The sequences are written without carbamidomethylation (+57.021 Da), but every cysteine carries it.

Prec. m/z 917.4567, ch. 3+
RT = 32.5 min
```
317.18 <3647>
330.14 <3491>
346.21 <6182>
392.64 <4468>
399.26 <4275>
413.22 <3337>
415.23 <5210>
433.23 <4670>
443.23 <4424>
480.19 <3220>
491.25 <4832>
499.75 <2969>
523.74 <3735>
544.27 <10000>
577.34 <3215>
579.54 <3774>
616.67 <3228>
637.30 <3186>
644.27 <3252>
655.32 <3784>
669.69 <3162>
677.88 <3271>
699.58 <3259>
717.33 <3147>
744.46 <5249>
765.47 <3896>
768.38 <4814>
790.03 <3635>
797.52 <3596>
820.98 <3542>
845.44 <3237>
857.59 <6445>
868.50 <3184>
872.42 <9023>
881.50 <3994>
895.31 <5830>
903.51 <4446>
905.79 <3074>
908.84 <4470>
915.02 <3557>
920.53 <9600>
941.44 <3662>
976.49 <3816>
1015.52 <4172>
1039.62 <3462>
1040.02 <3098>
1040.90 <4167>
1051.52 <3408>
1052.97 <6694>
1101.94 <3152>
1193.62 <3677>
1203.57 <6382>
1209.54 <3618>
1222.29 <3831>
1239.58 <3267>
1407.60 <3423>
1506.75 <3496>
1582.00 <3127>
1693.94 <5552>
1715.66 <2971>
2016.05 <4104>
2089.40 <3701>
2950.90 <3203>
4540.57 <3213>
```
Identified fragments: [(346.21, "y4+"), (744.46, "y8+"), (330.14, "b3+"), (443.23, "b4+"), (544.27, "b5+"), (872.42, "b8+"), (1203.57, "b11+"), (655.32, "b6-H2O+")]
Potential peptides:
#1 (-17.03)-QAFLTEQAAM(+15.99)LWDSTSNLVSLVAGAK [high]
Formula: C122H192N30O40S; Calculated monoisotopic mass: 2749.3633 Da; Error: -5.5 ppm; Bonds covered: 7 of 25; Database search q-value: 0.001; From protein: ABC-type transport system periplasmic substrate-binding protein (Probable substrateglycerol-3-phosphate) (ugpB, Q9HHQ8); Location: 280-305; Protein's organism: Halobacterium salinarum; Order taken from the database: Q1-F3, E6-A8, A9-L11, W12-L18, V19-V22, A23-K26

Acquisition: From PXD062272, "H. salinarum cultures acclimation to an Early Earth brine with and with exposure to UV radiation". Species: Halobacterium salinarum NRC-1. The protease used was trypsin. Measured on maXis.